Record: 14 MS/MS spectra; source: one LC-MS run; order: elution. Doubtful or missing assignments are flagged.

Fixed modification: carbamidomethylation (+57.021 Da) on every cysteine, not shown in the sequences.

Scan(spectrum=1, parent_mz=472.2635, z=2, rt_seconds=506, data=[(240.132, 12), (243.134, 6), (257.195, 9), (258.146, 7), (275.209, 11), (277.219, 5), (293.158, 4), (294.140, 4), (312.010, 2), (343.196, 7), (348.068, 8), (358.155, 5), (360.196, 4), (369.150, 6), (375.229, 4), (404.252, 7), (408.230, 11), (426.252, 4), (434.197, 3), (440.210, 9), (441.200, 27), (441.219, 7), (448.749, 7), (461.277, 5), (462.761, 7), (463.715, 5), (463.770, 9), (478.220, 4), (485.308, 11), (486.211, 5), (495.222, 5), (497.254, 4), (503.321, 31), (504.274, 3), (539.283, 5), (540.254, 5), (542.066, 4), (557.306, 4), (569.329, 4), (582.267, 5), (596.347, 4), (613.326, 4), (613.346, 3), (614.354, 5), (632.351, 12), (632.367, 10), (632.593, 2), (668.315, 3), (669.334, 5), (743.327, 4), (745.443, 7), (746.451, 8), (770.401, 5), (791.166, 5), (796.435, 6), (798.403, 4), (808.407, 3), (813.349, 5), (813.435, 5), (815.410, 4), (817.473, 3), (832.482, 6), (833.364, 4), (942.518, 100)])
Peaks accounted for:
| m/z | ion |
|---|---|
| 275.209 | y_2 |
| 404.252 | y_3 |
| 408.230 | y_7-NH3(2+) |
| 441.200 | b_4 |
| 485.308 | y_4-H2O |
| 503.321 | y_4 |
| 614.354 | y_5-H2O |
| 632.367 | y_5 |
| 745.443 | y_6 |
| 832.482 | y_7 |
Top candidate: [-17.0265]-QSLEVEKK
Confidence: 90%
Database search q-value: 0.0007

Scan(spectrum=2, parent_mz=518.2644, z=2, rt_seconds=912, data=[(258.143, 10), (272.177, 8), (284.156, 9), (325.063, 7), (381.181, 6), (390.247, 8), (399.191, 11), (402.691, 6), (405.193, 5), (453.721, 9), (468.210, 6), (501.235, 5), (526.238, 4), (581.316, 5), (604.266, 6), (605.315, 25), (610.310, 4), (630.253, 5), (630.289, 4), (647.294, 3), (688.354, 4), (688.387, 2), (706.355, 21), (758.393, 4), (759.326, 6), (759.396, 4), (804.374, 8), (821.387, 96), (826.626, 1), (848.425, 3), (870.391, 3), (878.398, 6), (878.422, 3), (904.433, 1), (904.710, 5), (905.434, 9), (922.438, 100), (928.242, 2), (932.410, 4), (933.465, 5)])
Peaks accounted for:
| m/z | ion |
|---|---|
| 258.143 | y_2-H2O |
| 402.691 | y_7-NH3(2+) |
| 405.193 | y_3 |
| 605.315 | y_5 |
| 688.354 | y_6-H2O |
| 706.355 | y_6 |
| 804.374 | y_7-NH3 |
| 821.387 | y_7 |
| 904.433 | y_8-H2O |
| 922.438 | y_8 |
Top candidate: ITDTSIEEK
Confidence: 99%
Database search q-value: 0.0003
Species: Flavobacterium johnsoniae

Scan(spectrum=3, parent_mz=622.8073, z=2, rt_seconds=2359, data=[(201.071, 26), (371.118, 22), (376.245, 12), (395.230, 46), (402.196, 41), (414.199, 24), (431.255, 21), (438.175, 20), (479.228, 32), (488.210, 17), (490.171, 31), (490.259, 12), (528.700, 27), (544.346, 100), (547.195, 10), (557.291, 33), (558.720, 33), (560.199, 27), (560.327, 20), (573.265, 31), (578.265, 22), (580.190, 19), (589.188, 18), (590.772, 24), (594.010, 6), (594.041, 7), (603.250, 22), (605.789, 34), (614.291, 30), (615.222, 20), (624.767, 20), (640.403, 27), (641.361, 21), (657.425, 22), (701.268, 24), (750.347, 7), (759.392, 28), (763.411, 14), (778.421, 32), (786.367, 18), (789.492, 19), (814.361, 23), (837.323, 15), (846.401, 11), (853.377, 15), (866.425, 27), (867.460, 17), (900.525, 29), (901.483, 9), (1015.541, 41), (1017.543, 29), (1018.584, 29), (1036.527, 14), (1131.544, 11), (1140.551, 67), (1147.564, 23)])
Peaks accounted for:
| m/z | ion |
|---|---|
| 431.255 | y_4 |
| 544.346 | y_5 |
| 614.291 | p-NH3(2+) |
| 640.403 | y_6-NH3 |
| 657.425 | y_6 |
| 701.268 | b_6 |
| 786.367 | a_7 |
| 814.361 | b_7 |
| 853.377 | b_8-H2O |
| 900.525 | y_8 |
| 1015.541 | y_9 |
Top candidate: NDDNELIGINK
Confidence: 99%
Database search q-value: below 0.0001
Species: Flavobacterium johnsoniae

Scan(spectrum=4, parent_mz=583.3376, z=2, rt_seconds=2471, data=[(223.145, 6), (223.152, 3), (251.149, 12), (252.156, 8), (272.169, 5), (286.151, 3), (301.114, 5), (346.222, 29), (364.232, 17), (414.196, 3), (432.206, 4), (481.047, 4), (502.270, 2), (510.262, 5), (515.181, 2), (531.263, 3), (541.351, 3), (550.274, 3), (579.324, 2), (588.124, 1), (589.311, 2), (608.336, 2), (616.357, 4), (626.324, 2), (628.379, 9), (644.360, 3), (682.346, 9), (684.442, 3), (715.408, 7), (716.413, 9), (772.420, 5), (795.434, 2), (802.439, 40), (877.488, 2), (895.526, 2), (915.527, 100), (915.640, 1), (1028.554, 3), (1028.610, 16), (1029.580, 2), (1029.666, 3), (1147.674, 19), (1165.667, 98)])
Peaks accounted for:
| m/z | ion |
|---|---|
| 223.152 | a_2 |
| 251.149 | b_2 |
| 915.527 | y_8 |
| 1028.610 | y_9 |
| 1165.667 | p |
Top candidate: HINNGLIEKK
Confidence: 60%
Other contenders: another sequence or form (prob. 40%)

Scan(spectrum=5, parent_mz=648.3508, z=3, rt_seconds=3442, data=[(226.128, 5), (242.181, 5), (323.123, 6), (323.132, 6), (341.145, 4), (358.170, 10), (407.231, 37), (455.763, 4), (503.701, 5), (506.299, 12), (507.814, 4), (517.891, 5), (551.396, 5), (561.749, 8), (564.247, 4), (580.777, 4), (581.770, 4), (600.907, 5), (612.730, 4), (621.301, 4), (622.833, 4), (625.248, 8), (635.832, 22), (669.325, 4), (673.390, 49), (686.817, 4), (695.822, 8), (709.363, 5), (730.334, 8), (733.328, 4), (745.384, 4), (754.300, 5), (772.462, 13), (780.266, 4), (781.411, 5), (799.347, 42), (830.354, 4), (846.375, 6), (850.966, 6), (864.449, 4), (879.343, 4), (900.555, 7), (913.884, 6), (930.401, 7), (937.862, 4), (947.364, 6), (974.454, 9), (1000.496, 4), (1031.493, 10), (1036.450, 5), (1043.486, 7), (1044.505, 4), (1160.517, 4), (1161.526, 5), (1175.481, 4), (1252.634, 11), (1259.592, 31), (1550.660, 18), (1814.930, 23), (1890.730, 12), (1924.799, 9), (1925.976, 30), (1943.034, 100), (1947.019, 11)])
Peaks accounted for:
| m/z | ion |
|---|---|
| 635.832 | b_11(2+) |
| 673.390 | y_7 |
| 730.334 | b_6 |
| 772.462 | y_8 |
| 900.555 | y_9 |
| 930.401 | b_8 |
| 1043.486 | b_9 |
| 1252.634 | b_11-H2O |
| 1814.930 | y_17 |
| 1943.034 | p |
Top candidate: KDEEDLAELKVPTISGAK
Confidence: 90%
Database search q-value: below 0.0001
Probably mixed in: VVNDKPDFECMVEGHTDDVPYK/4 at m/z 649.29, with y_3 407.231, y_4 506.299, b_9 1044.505, y_11 1259.592, y_13 1550.660

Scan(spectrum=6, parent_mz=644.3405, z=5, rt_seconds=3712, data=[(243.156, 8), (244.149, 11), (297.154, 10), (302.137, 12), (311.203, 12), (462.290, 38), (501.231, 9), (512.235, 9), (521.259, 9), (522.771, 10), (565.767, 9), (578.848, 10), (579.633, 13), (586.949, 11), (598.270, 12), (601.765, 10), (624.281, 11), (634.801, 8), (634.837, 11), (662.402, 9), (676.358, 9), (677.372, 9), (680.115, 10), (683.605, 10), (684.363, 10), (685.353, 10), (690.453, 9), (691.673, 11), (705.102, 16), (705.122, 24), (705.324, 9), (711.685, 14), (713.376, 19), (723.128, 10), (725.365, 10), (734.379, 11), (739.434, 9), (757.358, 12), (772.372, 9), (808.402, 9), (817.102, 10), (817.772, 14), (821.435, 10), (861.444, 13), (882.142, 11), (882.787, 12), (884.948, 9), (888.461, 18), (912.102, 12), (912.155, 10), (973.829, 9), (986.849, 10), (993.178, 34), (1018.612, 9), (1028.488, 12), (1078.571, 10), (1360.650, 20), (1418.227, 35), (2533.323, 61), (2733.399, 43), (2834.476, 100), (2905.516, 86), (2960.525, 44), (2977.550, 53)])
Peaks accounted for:
| m/z | ion |
|---|---|
| 462.290 | y_4 |
| 662.402 | y_6 |
| 676.358 | y_18(3+) |
| 685.353 | b_8 |
| 772.372 | b_9 |
| 1018.612 | y_9 |
| 2533.323 | y_22 |
| 2733.399 | y_24 |
| 2834.476 | y_25 |
| 2905.516 | y_26 |
Top candidate: AGLAATAESYKQHNQDLINSSKDLTVLTTK
Confidence: 90%
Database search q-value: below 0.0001

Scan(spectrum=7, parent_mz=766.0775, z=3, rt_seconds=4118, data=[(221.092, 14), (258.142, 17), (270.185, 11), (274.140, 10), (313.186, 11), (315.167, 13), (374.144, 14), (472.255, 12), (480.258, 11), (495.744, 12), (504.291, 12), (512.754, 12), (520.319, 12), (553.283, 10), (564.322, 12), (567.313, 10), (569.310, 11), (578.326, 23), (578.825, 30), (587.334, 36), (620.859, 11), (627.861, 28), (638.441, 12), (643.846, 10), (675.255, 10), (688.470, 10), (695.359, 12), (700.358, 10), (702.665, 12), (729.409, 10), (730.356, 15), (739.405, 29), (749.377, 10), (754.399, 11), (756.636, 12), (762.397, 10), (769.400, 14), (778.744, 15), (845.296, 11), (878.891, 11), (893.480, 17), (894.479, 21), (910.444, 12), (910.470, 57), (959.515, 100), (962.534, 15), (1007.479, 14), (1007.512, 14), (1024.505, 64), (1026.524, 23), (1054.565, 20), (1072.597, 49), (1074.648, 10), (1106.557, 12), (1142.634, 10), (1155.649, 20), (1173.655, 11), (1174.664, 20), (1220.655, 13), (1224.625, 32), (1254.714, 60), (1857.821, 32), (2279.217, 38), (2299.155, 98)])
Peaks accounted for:
| m/z | ion |
|---|---|
| 274.140 | internal-TAT |
| 315.167 | internal-TVN |
| 480.258 | b_9(2+) |
| 512.754 | y_10(2+) |
| 553.283 | y_11-H2O(2+) |
| 567.313 | y_5 |
| 578.326 | b_11-H2O(2+) |
| 578.825 | b_11-NH3(2+) |
| 587.334 | b_11(2+) |
| 627.861 | b_12-H2O(2+) |
| 739.405 | y_7 |
| 910.470 | y_9 |
| 959.515 | b_9 |
| 1007.479 | y_10-NH3 |
| 1024.505 | y_10 |
| 1054.565 | y_20-H2O(2+) |
| 1072.597 | b_10 |
| 1106.557 | y_11-NH3 |
| 1155.649 | b_11-H2O |
| 1173.655 | b_11 |
| 1224.625 | y_12 |
| 1254.714 | b_12-H2O |
Top candidate: GITKPVTFDITVNGNTATTAFK
Confidence: 90%
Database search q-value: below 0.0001

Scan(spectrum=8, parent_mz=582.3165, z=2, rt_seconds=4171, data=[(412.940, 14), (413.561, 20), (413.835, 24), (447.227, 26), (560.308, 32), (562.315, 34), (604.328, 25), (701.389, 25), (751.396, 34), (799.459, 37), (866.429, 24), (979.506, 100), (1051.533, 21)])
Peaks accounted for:
| m/z | ion |
|---|---|
| 560.308 | b_5 |
| 604.328 | y_5 |
| 751.396 | y_6 |
| 866.429 | y_7 |
| 979.506 | y_8 |
Top candidate: IALDFLESQK
Confidence: 90%
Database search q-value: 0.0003

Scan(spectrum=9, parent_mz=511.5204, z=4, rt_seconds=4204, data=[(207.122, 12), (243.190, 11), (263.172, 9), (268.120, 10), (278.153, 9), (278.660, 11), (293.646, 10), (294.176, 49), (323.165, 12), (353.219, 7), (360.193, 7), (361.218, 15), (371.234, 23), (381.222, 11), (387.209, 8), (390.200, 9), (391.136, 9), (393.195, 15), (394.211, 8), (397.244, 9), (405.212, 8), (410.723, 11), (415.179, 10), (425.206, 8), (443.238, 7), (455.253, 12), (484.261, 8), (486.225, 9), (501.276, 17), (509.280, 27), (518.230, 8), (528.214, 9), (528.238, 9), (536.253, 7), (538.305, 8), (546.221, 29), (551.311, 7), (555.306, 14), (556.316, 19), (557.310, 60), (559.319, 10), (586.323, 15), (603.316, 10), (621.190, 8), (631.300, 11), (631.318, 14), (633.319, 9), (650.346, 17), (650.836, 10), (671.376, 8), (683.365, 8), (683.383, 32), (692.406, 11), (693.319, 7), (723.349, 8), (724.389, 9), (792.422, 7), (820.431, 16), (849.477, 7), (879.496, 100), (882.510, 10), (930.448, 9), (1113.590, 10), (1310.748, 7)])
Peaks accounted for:
| m/z | ion |
|---|---|
| 294.176 | y_2 |
| 353.219 | b_3-H2O |
| 371.234 | b_3 |
| 405.212 | y_3-H2O |
| 518.230 | internal-KEEM |
| 557.310 | y_9(2+) |
| 586.323 | internal-PVFLE |
| 603.316 | a_5 |
| 631.318 | b_5 |
| 650.346 | y_11(2+) |
| 683.383 | y_5 |
| 879.496 | y_7 |
| 930.448 | b_8 |
| 1113.590 | y_9 |
Top candidate: LKEEMIADPHPVFLEFK
Confidence: 90%
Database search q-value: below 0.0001
Species: Flavobacterium johnsoniae

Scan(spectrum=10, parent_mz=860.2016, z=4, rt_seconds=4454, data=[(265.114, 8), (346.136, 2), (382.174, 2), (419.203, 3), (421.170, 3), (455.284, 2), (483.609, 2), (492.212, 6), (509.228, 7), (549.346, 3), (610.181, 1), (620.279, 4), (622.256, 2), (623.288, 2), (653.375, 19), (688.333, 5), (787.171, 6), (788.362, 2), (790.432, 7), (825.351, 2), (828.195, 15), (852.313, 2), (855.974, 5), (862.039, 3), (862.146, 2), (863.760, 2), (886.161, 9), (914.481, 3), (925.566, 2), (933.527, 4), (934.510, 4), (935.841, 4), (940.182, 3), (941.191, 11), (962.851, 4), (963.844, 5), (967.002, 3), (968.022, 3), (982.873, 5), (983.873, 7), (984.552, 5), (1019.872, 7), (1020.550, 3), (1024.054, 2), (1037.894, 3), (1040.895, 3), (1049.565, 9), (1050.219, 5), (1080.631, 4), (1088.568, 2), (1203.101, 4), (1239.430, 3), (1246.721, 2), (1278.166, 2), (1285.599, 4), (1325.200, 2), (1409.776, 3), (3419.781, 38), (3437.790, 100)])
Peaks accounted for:
| m/z | ion |
|---|---|
| 265.114 | a_2 |
| 346.136 | b_3-H2O |
| 492.212 | b_4 |
| 620.279 | b_5 |
| 653.375 | y_6 |
| 688.333 | b_12-NH3(2+) |
| 790.432 | y_7 |
| 940.182 | y_25(3+) |
| 982.873 | y_26(3+) |
| 1088.568 | b_29(3+) |
| 1246.721 | y_11 |
| 1409.776 | y_25(2+) |
| 3437.790 | p |
Top candidate: EYAQQYGVDKPLLDSLNKEIVIMHPGPINR
Confidence: 60%
Other contenders: another sequence or form (prob. 40%)

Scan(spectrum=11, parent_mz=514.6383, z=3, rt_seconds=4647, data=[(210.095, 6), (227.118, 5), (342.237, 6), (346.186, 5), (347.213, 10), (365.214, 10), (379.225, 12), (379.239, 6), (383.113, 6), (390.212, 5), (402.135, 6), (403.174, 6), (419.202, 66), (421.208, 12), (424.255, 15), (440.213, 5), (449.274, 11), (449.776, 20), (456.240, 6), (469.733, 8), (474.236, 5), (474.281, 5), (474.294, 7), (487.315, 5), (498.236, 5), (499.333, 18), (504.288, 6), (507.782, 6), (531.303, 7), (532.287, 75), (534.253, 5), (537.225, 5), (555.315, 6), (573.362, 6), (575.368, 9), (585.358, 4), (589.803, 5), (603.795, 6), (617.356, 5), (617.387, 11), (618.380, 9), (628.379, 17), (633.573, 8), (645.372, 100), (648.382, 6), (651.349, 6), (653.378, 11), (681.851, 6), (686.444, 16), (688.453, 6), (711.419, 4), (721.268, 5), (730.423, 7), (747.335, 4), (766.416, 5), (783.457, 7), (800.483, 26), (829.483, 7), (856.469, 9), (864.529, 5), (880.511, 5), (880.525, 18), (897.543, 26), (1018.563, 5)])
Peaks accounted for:
| m/z | ion |
|---|---|
| 419.202 | b_3 |
| 424.255 | internal-PNLV |
| 449.274 | y_8(2+) |
| 474.294 | y_4 |
| 532.287 | b_4 |
| 573.362 | y_5 |
| 645.372 | b_5 |
| 686.444 | y_6 |
| 783.457 | y_7-NH3 |
| 800.483 | y_7 |
| 856.469 | b_7 |
| 880.511 | y_8-NH3 |
| 897.543 | y_8 |
Top candidate: RFDLIPNLVEVVK
Confidence: 99%
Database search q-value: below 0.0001
Species: Flavobacterium johnsoniae

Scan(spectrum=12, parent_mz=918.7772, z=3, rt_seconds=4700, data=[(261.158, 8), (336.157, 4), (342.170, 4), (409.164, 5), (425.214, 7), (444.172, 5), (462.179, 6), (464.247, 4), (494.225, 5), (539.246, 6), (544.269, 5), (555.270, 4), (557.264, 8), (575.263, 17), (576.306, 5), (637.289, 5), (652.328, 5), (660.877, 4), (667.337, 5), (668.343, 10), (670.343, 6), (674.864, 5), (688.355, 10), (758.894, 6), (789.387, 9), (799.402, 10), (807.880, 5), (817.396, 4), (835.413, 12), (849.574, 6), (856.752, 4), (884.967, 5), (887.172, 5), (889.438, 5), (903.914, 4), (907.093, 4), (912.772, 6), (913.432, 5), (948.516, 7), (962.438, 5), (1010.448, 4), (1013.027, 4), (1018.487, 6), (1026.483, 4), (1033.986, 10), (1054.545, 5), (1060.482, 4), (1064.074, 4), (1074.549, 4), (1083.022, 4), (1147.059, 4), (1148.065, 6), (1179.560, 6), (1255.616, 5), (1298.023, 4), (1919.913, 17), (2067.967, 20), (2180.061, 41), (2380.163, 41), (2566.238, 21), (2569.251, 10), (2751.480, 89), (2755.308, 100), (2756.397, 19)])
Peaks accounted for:
| m/z | ion |
|---|---|
| 425.214 | y_3 |
| 444.172 | b_5-H2O |
| 462.179 | b_5 |
| 544.269 | y_8-H2O(2+) |
| 557.264 | b_6-H2O |
| 575.263 | b_6 |
| 667.337 | y_5 |
| 670.343 | b_7-H2O |
| 688.355 | b_7 |
| 758.894 | b_14-H2O(2+) |
| 817.396 | b_8-H2O |
| 835.413 | b_8 |
| 889.438 | b_16(2+) |
| 903.914 | y_14(2+) |
| 912.772 | p-H2O(3+) |
| 948.516 | b_9 |
| 1033.986 | y_16(2+) |
| 1147.059 | y_18(2+) |
| 1919.913 | y_15 |
| 2180.061 | y_17 |
| 2380.163 | y_19 |
| 2566.238 | y_21 |
Top candidate: STGESILFIDDLKDDQFYELYSR
Confidence: 90%
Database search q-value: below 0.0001

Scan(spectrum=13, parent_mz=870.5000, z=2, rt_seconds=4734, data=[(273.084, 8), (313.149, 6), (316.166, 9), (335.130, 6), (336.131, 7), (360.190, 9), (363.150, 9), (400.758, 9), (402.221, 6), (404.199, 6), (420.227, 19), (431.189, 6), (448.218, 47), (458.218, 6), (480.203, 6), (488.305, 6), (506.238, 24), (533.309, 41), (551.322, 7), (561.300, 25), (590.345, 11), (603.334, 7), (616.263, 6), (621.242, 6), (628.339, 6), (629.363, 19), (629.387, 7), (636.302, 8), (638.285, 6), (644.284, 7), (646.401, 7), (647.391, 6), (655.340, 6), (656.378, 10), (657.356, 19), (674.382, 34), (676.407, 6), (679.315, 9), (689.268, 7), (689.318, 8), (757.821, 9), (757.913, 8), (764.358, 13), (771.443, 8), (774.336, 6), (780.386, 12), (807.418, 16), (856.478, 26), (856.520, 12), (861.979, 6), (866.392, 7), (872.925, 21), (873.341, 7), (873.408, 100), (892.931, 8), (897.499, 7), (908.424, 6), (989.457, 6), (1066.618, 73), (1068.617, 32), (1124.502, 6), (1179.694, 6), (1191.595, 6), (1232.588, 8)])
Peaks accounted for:
| m/z | ion |
|---|---|
| 420.227 | y_8-NH3(2+) |
| 448.218 | internal-INGY |
| 488.305 | y_4 |
| 533.309 | a_5 |
| 561.300 | b_5 |
| 590.345 | y_11(2+) |
| 603.334 | y_5 |
| 656.378 | b_6-H2O |
| 657.356 | b_6-NH3 |
| 674.382 | b_6 |
| 771.443 | b_7 |
| 856.478 | y_8 |
| 861.979 | p-NH3(2+) |
| 1066.618 | y_10 |
| 1179.694 | y_11 |
Top candidate: IINGYIPIGPVDLDLK
Confidence: 90%
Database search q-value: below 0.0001

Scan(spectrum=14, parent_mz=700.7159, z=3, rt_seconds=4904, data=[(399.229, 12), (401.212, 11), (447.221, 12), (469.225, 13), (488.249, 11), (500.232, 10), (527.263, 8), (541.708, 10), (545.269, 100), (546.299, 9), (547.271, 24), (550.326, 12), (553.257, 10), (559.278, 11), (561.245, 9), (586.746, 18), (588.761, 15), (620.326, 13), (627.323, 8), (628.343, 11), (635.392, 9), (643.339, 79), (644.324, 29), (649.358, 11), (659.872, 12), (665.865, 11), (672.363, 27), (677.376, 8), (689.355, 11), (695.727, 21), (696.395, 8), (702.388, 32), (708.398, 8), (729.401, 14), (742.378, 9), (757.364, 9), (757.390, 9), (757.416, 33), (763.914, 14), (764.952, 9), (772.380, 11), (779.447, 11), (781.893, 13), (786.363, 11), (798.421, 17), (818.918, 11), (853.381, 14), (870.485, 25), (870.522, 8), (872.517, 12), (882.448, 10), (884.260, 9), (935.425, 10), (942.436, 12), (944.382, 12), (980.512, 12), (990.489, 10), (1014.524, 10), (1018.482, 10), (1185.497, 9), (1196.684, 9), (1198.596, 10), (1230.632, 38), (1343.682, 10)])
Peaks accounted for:
| m/z | ion |
|---|---|
| 401.212 | y_3 |
| 488.249 | y_4 |
| 527.263 | y_5-H2O |
| 545.269 | y_5 |
| 644.324 | y_6 |
| 672.363 | b_13(2+) |
| 757.416 | y_7 |
| 1230.632 | b_12 |
Top candidate: GKFDGLIDDLGVLIVGSPER
Confidence: 90%
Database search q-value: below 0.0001
Species: Flavobacterium johnsoniae

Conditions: Sample species: Flavobacterium johnsoniae. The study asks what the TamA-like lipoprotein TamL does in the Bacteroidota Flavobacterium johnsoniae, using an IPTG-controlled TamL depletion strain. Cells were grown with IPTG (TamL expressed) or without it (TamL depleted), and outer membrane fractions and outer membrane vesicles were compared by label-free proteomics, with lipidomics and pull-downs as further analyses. Recorded for this sample: medium: CYE medium. Proteins were subjected to digestion with trypsin. Instrument of acquisition: timsTOF Pro.